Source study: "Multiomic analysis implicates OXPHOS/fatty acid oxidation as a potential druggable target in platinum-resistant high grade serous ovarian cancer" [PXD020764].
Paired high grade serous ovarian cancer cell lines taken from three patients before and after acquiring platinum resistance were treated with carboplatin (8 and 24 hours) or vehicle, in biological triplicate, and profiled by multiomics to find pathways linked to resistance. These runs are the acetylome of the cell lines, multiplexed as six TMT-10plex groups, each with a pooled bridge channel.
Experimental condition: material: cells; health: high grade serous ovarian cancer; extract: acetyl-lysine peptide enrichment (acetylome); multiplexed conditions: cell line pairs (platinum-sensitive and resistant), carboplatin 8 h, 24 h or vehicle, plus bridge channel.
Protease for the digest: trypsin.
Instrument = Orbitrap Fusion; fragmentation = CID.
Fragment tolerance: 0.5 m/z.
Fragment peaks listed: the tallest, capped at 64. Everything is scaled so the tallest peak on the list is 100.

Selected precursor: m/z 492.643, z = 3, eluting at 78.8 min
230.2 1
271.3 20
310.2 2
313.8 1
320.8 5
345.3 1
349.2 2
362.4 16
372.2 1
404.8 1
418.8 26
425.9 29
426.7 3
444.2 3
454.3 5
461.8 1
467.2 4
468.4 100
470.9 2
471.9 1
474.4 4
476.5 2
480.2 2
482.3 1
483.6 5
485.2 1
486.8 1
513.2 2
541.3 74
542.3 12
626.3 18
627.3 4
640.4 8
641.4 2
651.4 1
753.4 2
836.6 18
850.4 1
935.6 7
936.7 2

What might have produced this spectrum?
[TMT6plex]-GPELPLVPVK[Acetyl]R
Probability: 99%

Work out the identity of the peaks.
271.3 -> y4²⁺; 320.8 -> y5²⁺; 362.4 -> b5²⁺; 418.8 -> b6²⁺; 425.9 -> y7²⁺; 444.2 -> y3; 468.4 -> b7²⁺; 513.2 -> b3; 541.3 -> y4; 542.3 -> y4 13C; 626.3 -> b4; 627.3 -> b4 13C; 640.4 -> y5; 641.4 -> y5 13C; 753.4 -> y6; 850.4 -> y7; 935.6 -> b7; 936.7 -> b7 13C

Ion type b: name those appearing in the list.
b3, b4, b5, b6 and b7.

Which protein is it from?
U5 small nuclear ribonucleoprotein 40 kDa protein (SNRNP40, Q96DI7), residues 9 to 19.

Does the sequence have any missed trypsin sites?
None were missed.

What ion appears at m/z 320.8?
The identity of the m/z 320.8 peak is y5²⁺: the last 5 residues (VPVKR), charge 2+.